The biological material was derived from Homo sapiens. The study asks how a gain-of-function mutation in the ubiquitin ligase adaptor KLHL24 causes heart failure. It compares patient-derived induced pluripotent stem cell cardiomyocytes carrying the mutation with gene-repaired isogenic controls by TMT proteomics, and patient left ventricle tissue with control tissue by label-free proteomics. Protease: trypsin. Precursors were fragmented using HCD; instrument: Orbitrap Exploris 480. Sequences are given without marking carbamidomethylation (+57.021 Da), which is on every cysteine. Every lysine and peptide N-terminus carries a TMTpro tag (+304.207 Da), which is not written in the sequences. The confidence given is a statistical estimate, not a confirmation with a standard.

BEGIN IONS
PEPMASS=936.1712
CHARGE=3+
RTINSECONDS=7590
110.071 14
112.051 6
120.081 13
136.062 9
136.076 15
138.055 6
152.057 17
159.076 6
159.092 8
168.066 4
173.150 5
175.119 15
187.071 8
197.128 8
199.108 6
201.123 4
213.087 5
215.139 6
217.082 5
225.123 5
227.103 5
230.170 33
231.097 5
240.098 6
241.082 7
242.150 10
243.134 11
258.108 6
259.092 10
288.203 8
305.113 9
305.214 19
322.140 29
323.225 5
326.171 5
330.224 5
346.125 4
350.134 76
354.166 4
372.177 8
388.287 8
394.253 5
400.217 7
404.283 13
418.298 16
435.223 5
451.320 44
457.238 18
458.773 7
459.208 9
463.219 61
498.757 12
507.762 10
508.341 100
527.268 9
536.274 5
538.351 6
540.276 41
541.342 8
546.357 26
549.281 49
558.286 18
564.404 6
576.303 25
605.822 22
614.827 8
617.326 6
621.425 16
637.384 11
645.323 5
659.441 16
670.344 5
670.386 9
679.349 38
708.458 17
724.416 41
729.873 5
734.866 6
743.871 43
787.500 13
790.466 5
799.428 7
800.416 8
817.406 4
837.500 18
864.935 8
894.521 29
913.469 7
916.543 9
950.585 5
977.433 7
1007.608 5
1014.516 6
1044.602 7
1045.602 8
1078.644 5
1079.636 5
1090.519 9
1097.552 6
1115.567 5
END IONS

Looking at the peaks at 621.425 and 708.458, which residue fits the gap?
The spacing comes out at 87.033. That corresponds to serine (S), residue mass 87.032.

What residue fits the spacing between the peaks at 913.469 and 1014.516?
They sit 101.047 apart, and that matches threonine (T) (residue mass 101.048).

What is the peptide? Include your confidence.
VHEENTTIEELEALGESLGK
Match confidence: 0.99

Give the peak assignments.
110.07 imm(H) | 159.08 internal GE-CO | 187.07 internal GE | 197.13 internal TI-H2O | 201.12 internal SL | 215.14 internal TI | 217.08 internal ES | 225.12 internal IE-H2O | 231.10 internal EE-CO | 241.08 internal EE-H2O | 242.15 internal ALG | 243.13 internal IE | 259.09 internal EE | 305.21 cleaved tag | 354.17 internal IEE-H2O | 372.18 internal IEE | 400.22 b4++ | 404.28 b1 | 451.32 y1 | 457.24 b5++ | 498.76 b6-H2O++ | 507.76 b6++ | 508.34 y2 | 541.34 b2 | 549.28 b7-H2O++ | 558.29 b7++ | 605.82 b8-H2O++ | 614.83 b8++ | 621.43 y3 | 670.34 b9-H2O++ | 670.39 b3 | 679.35 b9++ | 708.46 y4 | 734.87 b10-H2O++ | 743.87 b10++ | 799.43 b4 | 800.42 b11++ | 837.50 y5 | 864.94 b12++ | 894.52 y6 | 913.47 b5 | 1007.61 y7 | 1014.52 b6 | 1078.64 y8 | 1097.55 b7-H2O | 1115.57 b7

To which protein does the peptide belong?
Pre-mRNA-splicing factor 18 (PRPF18, Q99633), residues 159 to 178.

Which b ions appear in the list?
b1, b2, b3, b4, b5, b6, b7, b8, b9, b10, b11 and b12.

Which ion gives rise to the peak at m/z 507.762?
m/z 507.762 is identified as b6++, representing the first 6 residues (VHEENT), charge 2+.

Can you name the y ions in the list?
y1, y2, y3, y4, y5, y6, y7 and y8.